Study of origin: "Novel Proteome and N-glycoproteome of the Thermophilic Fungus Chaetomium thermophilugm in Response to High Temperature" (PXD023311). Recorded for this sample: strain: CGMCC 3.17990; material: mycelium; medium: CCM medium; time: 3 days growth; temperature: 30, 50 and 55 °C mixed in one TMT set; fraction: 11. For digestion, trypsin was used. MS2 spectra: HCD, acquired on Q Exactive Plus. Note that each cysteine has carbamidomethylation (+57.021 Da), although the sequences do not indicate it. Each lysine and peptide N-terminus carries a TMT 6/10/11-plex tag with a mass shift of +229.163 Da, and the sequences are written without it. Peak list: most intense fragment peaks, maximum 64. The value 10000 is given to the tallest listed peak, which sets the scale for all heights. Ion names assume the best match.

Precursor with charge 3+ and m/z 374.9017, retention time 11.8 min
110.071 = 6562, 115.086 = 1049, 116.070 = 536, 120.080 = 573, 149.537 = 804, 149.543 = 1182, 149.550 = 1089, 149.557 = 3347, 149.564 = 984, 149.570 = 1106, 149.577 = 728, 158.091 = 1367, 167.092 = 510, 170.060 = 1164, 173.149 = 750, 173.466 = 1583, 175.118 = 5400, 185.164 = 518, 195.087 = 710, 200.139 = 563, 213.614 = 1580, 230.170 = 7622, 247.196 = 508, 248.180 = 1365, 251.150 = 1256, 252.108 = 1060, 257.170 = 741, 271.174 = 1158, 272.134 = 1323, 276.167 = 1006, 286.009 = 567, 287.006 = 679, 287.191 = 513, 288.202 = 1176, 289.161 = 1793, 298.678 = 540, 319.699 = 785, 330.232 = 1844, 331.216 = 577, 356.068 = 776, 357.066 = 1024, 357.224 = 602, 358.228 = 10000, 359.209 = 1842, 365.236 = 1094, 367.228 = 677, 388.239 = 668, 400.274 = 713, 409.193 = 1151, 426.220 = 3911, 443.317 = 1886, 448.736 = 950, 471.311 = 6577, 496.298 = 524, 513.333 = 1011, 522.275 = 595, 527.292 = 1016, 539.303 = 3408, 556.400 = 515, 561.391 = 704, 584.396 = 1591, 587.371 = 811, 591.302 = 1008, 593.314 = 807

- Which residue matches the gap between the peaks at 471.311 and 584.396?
  The peaks are 113.085 apart, matching leucine or isoleucine (L/I) with residue mass 113.084.

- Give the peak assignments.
  y1 +R (175.118), y2 +N (289.161), y3 +H (426.220), y3++ (213.614), y4 +L (539.303), b1 +Q (358.228), b2 +L (471.311), b3 +I (584.396), y1-NH3 (158.091), y2-NH3 (272.134), y3-NH3 (409.193), y4-NH3 (522.275), a1 (330.232), a2 (443.317), a3 (556.400), int(LH) (251.150), int(HN) (252.108), imm(H) (110.071), tag ion (230.170)

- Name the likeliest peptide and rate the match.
  QLILHNR
Probability correct: 99%

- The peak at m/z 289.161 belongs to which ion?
  m/z 289.161, ion y2, the last 2 residues (NR), charge 1+.

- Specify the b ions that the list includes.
  b1, b2 and b3.

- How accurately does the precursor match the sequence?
  From the calculated m/z, 374.9030, an error of -3.5 ppm follows.